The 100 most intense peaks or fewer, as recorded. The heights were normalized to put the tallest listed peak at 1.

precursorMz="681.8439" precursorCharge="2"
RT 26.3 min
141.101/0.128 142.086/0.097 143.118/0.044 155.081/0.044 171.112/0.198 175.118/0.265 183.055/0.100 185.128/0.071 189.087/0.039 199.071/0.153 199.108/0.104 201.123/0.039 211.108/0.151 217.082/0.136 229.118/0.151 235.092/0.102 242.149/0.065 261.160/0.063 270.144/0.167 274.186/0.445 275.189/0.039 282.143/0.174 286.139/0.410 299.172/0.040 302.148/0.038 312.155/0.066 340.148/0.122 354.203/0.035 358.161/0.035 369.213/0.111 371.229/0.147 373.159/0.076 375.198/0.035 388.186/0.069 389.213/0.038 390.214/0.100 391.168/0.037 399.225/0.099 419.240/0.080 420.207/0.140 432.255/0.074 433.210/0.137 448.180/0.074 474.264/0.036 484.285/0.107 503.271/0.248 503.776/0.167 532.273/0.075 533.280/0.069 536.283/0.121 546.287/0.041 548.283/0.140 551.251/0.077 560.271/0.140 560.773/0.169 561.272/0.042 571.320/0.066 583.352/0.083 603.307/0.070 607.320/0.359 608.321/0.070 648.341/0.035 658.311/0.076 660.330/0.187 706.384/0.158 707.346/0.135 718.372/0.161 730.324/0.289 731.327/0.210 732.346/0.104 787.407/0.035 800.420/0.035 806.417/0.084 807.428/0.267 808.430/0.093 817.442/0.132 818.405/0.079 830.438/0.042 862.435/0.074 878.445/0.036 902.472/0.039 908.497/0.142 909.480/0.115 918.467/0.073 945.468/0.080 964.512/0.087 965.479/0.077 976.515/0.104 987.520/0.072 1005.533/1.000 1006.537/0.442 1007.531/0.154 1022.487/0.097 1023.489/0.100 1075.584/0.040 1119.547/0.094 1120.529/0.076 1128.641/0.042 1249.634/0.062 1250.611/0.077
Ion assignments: y9 = 1005.533, y2 = 274.186, y9 iso1 = 1006.537, y5 = 607.320, y7 = 807.428, y1 = 175.118, y9++ = 503.271, y9++ iso1 = 503.776, y6 = 706.384, y9 iso2 = 1007.531, b2 = 229.118, b2-H2O = 211.108, internal-VAFD = 433.210, b3-H2O = 340.148, y4 = 536.283, internal-PTTV = 399.225, b1 = 142.086, y7 iso1 = 808.430, y9-H2O = 987.520, y5 iso1 = 608.321, a2 = 201.123, y2 iso1 = 275.189, y3 = 389.213, b3 = 358.161
Possible peptides:
  [Acetyl]-VSEPTTVAFDVR 90%
Modifications: acetylation on the N-terminus
Intensity explained: 40%
Cleavages seen: 10 of 11

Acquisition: The sample was sourced from Homo sapiens. Sample conditions: run type: fraction series; strain: Jurkat; material: cell lysate; extract: ubiquitinated peptides (COFRADIC enrichment); method: Q Exactive. MS/MS fragmentation: HCD.